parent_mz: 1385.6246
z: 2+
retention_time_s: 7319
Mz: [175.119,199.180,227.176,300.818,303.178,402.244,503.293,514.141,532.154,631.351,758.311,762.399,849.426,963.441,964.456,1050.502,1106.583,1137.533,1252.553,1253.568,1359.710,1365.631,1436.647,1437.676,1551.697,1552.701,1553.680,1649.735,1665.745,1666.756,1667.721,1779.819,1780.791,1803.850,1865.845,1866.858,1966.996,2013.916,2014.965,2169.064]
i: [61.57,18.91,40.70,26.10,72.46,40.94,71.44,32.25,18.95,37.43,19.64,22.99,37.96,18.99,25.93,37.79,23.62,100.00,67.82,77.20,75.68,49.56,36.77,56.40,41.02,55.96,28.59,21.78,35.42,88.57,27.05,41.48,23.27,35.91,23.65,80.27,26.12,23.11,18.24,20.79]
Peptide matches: {"LLEDGDDFSLNDALDSSNSMQTVQR": "99%"}
Chemical formula: C113H180N32O47S; Calculated mass: 2769.2399 Da; Precursor error: -1.9 ppm; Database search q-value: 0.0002; Source protein: Keratin, type I cytoskeletal 18 (Krt18, Q5BJY9); Organism: Rattus norvegicus; Observed mass: 2769.235 Da; Residues whose order the peaks leave open: E3-D7, S9-L10, D12-A13, S17-N18
What each peak is: 175.119: y1 | 199.180: a2 | 227.176: b2 | 303.178: y2 | 402.244: y3 | 503.293: y4 | 631.351: y5 | 758.311: b7 | 762.399: y6 | 849.426: y7 | 1050.502: y9 | 1137.533: y10 | 1252.553: y11 | 1365.631: y12 | 1551.697: y14 | 1552.701: y14 iso1 | 1665.745: y15 | 1865.845: y17

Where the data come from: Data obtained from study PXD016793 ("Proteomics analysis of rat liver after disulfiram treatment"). The material is from Rattus norvegicus. Sample details: strain: Sprague-Dawley; material: liver; treatment: disulfiram; dose: 100 mg/kg body weight; medium: standard diet; time: 12 weeks. Peptides were generated by digestion with trypsin. Fragment spectra were generated by HCD and measured on Q Exactive.